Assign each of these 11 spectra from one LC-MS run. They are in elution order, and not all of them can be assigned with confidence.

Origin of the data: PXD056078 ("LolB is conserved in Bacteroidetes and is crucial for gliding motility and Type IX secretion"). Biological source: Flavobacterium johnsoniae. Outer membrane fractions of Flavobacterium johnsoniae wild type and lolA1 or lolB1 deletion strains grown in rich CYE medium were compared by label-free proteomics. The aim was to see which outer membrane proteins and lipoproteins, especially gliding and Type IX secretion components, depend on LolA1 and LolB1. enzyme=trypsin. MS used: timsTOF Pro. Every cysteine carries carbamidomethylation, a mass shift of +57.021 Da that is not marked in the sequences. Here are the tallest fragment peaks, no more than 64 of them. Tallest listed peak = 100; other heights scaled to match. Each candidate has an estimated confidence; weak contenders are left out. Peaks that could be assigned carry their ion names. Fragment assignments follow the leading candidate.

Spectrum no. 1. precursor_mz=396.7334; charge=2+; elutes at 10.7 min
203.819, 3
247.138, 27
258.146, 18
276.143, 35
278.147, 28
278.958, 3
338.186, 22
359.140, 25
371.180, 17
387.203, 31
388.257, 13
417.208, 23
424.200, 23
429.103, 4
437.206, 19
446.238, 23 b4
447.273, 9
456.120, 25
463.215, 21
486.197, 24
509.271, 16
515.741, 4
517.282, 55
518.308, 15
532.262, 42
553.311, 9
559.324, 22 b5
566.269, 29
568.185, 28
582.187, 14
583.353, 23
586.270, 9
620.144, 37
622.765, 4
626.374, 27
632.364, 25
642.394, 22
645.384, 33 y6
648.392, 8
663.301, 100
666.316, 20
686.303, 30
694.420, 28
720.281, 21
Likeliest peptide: FNIALSK [long shot]

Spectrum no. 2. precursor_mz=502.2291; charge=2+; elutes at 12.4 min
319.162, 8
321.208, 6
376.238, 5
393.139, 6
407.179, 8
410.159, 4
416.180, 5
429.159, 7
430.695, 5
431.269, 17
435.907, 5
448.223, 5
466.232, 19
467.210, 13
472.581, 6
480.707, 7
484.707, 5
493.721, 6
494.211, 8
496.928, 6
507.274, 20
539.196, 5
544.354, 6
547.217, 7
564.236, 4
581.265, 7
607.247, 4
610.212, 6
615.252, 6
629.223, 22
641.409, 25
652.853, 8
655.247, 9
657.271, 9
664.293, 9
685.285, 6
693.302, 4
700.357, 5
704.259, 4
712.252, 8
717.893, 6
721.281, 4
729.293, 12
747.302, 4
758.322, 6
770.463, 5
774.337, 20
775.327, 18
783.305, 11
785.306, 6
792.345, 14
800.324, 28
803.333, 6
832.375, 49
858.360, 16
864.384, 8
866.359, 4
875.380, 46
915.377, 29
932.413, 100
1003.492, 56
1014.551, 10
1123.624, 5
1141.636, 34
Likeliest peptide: no reliable match

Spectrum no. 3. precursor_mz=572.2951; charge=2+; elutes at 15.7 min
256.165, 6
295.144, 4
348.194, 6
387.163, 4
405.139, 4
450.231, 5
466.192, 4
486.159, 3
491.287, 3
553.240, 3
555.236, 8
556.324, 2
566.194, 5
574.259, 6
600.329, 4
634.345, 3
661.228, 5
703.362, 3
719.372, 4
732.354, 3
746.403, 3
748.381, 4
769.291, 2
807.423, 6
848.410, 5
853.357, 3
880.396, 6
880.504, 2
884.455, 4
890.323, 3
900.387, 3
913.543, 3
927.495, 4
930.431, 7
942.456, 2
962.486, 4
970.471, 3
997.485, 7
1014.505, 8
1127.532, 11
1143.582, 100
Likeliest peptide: not identified

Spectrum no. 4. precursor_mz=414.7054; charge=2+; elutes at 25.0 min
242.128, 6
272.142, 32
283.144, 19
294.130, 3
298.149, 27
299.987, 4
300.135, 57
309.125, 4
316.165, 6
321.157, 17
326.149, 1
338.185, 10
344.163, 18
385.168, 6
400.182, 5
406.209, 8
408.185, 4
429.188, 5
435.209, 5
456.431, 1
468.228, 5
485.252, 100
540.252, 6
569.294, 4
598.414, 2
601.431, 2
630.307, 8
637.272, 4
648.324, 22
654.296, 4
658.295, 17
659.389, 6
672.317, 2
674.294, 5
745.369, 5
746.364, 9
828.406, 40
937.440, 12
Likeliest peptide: none found

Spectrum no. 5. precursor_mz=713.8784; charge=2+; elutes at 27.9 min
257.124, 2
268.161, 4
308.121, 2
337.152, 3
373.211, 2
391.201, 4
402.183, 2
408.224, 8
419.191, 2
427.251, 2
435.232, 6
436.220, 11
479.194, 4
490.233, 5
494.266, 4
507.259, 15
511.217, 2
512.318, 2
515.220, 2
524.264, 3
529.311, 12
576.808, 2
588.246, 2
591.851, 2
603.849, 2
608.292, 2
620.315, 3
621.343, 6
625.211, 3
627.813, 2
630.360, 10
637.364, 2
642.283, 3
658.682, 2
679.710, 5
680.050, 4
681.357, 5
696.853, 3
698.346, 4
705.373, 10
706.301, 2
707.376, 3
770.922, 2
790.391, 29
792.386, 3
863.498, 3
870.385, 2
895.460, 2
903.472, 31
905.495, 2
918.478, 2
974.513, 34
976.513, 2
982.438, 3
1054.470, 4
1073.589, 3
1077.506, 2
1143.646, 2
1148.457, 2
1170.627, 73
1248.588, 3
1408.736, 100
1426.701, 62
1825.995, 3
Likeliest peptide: unidentified

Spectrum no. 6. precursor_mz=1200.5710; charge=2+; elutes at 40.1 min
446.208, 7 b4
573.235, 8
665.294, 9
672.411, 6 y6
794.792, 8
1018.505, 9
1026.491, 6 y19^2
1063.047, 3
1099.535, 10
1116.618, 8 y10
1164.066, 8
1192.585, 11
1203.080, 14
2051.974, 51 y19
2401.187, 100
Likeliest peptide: NYAPNTGFFNSANTQTNLQLGK [toss-up]

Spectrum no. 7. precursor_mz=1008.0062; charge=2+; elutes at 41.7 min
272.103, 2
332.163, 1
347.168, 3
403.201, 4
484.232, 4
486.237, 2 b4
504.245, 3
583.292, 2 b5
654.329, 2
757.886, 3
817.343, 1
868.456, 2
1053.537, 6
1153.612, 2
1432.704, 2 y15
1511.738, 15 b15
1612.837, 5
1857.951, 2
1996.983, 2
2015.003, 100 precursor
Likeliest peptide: SNQRPLNGPSTTGNSSGKGR [toss-up]

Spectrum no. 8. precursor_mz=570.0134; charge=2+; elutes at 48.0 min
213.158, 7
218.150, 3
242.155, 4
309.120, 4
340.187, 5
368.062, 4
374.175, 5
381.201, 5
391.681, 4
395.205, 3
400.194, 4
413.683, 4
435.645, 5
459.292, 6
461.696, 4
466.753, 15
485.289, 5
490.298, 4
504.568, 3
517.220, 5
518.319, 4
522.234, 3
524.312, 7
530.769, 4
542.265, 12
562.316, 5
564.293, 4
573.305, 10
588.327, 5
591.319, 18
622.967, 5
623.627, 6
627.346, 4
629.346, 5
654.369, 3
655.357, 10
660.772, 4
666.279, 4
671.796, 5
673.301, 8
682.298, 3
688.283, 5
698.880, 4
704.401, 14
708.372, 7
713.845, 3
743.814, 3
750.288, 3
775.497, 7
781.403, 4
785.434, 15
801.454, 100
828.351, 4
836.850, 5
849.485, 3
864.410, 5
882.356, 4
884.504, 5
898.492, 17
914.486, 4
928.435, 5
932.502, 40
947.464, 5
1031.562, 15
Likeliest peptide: unknown

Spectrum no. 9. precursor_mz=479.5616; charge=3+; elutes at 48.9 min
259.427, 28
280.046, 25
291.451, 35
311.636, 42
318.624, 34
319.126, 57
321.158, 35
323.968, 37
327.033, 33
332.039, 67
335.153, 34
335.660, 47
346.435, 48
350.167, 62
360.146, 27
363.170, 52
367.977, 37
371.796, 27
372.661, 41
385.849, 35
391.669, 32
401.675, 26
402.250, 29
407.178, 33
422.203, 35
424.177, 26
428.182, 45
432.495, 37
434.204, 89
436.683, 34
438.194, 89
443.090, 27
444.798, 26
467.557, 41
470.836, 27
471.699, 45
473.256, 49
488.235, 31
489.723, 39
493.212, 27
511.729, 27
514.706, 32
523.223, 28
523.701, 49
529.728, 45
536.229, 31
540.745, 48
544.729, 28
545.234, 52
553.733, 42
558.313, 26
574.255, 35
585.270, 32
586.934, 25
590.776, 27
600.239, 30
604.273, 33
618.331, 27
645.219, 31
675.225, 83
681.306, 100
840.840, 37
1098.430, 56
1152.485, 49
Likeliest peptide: unassigned

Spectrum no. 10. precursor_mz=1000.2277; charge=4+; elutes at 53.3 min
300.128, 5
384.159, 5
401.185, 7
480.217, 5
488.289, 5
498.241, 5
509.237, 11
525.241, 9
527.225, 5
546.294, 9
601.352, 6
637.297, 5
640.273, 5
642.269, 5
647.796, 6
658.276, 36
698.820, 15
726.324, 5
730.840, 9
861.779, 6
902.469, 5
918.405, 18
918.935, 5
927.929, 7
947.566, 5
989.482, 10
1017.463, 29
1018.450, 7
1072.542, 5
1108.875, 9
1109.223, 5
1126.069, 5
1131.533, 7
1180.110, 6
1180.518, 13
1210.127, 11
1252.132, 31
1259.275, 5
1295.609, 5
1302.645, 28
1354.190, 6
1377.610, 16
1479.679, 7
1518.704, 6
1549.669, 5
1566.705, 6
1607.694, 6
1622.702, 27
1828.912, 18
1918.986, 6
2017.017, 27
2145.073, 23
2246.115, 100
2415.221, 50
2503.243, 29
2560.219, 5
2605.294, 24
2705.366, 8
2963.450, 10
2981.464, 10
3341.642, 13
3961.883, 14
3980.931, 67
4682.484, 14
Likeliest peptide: no reliable match

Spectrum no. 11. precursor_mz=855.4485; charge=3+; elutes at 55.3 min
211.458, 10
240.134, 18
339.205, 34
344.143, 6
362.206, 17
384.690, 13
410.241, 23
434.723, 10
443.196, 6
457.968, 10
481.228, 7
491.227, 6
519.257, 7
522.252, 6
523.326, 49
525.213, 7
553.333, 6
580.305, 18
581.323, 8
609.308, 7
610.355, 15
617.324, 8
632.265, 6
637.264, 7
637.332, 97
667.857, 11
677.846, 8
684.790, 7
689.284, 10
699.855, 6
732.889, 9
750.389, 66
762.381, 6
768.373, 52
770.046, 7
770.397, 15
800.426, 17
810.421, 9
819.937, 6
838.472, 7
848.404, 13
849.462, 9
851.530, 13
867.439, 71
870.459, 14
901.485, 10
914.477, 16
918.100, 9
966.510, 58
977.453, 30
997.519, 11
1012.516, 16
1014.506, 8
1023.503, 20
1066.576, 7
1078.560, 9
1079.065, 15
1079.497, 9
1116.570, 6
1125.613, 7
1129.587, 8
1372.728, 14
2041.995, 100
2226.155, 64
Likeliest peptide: none found